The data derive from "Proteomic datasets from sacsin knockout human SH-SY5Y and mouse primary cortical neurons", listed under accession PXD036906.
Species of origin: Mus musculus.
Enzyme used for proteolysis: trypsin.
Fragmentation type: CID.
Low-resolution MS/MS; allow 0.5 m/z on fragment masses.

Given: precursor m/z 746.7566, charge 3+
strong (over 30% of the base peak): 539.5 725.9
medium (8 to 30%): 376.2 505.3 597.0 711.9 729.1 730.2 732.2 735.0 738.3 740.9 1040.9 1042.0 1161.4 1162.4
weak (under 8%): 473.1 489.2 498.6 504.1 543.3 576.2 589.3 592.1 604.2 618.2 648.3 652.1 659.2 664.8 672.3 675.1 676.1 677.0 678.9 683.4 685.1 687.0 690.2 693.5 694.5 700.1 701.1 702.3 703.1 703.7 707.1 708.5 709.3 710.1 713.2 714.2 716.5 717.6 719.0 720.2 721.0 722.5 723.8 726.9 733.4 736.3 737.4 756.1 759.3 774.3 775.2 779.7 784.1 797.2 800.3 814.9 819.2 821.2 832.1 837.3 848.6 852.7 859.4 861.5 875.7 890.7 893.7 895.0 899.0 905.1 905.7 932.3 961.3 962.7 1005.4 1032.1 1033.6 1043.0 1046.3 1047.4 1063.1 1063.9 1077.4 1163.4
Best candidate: (tmt)-SIIEC(cam)VDDFRVVSLK(tmt)
Estimated confidence: 0.99
Mass error: -0.7 ppm
Matched intensity: 35%
Bonds covered: 8 of 14
Source protein: SEC23-interacting protein (Sec23ip, Q6NZC7)
Protein positions: 459-473
Assignments: 376.2 y1, 489.2 y2, 539.5 y7 2+, 543.3 b3, 576.2 y3, 597.0 y8 2+, 672.3 b4, 740.9 parent-H2O 3+, 774.3 y5, 1046.3 b7, 1047.4 b7 M+1, 1077.4 y7, 1161.4 b8, 1162.4 b8 M+1